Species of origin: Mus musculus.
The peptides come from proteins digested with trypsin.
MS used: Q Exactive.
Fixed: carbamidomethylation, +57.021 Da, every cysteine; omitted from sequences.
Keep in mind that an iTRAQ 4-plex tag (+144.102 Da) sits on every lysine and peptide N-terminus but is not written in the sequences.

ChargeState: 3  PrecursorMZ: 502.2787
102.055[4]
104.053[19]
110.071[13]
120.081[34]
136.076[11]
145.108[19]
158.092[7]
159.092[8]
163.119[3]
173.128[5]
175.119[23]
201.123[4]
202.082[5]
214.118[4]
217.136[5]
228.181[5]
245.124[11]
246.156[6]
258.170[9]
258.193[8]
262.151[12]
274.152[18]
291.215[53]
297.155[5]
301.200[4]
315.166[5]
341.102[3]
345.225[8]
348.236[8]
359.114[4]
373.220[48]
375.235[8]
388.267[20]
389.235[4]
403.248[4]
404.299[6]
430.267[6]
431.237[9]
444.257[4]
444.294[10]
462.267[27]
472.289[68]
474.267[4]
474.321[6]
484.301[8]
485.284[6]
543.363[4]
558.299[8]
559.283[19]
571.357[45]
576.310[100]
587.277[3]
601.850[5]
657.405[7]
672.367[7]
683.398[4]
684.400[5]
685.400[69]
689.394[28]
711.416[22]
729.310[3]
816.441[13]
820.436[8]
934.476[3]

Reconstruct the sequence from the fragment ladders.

With m/z 502.2787 and charge 3+, the precursor has a neutral mass of 1503.814 Da.

Here is the y series, read from the C-terminus and starting from water plus a proton (19.018):
y1 175.119: +156.101 = R
y2 262.151: +87.032 = S
y3 375.235: +113.084 = L/I
y4 462.267: +87.032 = S
y5 576.310: +114.043 = N
y6 689.394: +113.084 = L/I
y7 820.436: +131.042 = M
y8 934.476: +114.040 = N
Taking the last y ion from MH+ leaves 570.35 = a gap that this step does not resolve

b ions, from the N-terminus, starting at a proton (1.007):
b1 274.152: +273.145 = E with the terminal +144.10
b2 373.220: +99.068 = V
b3 472.289: +99.069 = V
b4 571.357: +99.068 = V
b5 685.400: +114.043 = N
b6 816.441: +131.041 = M

Record: peptide EVVVNMLNSLSR, matched; mass 1503.820 Da, calculated. These steps cannot tell L from I.

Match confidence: 99%
What each peak is: 102.055 imm E; 104.053 imm M; 145.108 intact tag; 158.092 y1-NH3; 173.128 SL-CO internal; 175.119 y1; 201.123 SL internal; 202.082 NS internal; 214.118 VN internal; 245.124 y2-NH3; 246.156 a1; 262.151 y2; 274.152 b1; 297.155 LNS-H2O internal; 315.166 LNS internal; 345.225 a2; 373.220 b2; 375.235 y3; 444.257 y4-H2O; 444.294 a3; 462.267 y4; 472.289 b3; 543.363 a4; 558.299 y5-H2O; 559.283 y5-NH3; 571.357 b4; 576.310 y5; 657.405 a5; 672.367 y6-NH3; 685.400 b5; 689.394 y6; 816.441 b6; 820.436 y7; 934.476 y8